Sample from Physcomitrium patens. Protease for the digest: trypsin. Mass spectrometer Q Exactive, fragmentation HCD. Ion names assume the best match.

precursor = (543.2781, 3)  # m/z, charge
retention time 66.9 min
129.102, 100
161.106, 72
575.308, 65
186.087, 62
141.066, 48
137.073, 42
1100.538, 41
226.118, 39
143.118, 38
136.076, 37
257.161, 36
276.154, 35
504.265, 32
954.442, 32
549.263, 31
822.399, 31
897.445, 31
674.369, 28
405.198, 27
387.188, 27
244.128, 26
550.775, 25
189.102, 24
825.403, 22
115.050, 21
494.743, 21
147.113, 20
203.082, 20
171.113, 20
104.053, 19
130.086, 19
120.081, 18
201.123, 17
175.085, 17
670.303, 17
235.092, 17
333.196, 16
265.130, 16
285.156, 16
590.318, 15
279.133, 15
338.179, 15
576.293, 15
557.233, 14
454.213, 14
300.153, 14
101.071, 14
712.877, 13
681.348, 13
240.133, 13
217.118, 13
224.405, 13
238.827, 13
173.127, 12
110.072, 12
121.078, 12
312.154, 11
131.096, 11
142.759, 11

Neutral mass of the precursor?
Neutral mass = 3 × (m/z − 1.00728) = 1626.812 Da.

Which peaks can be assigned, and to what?
147.113 -> y(1) +K, 276.154 -> y(2) +E, 405.198 -> y(3) +E, 504.265 -> y(4) +V, 575.308 -> y(5) +A, 674.369 -> y(6) +V, 1100.538 -> y(10), 550.775 -> y(10)++, 115.050 -> b(2) +GG, 186.087 -> b(3) +A, 285.156 -> b(4) +V, 825.403 -> b(9), 954.442 -> b(10) +E, 129.102 -> y(1)-H2O, 130.086 -> y(1)-NH3, 387.188 -> y(3)-H2O, 257.161 -> a(4), 300.153 -> internal EVA

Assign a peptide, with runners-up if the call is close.
GGAVDKPAEEVAVEEK
Match confidence: firm, 99%

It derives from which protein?
Eukaryotic translation initiation factor 5B (LOC112280811, A0A2K1KQE7), residues 540 to 555.

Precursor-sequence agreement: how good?
theoretical_mz=543.2773; error=+1.5 ppm.